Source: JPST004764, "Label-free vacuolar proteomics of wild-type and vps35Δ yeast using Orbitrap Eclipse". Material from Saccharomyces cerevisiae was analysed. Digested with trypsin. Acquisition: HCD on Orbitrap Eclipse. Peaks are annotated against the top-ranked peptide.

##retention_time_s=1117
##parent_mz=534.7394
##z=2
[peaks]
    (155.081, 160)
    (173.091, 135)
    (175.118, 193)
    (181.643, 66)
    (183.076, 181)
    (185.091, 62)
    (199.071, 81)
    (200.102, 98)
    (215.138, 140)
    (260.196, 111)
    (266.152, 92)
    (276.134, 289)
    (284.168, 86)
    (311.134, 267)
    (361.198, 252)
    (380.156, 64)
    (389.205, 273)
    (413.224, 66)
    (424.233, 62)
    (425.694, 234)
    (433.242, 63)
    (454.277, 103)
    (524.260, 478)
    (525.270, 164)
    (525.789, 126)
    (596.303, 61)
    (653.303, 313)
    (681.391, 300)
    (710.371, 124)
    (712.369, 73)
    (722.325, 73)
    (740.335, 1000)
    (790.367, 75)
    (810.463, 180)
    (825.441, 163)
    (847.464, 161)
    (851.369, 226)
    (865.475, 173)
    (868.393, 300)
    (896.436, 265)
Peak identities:
ion	m/z
y5+	740.335
y3+	524.260
y4+	653.303
y6+	868.393
b3-H2O+	311.134
y2+	361.198
y6-H2O++	425.694
y6-NH3+	851.369
y1+	175.118
b2-H2O+	183.076
a2+	173.091
internal-AQ	200.102
y5-H2O+	722.325
Likeliest peptide: EAQSEYWR
Assignment confidence: very high, 99%
Modified residues: none; Calculated mass: 1067.4672 Da; Error: -2.8 ppm; Matched intensity: 51%; Backbone bonds with an ion: 6 of 7; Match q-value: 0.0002; Source protein: Protein-toxin resistance protein KTD1 (KTD1, P39548); Location: 218-225; Organism: Saccharomyces cerevisiae; Precursor neutral mass: 1067.464 Da; Residues whose order the peaks leave open: E1-A2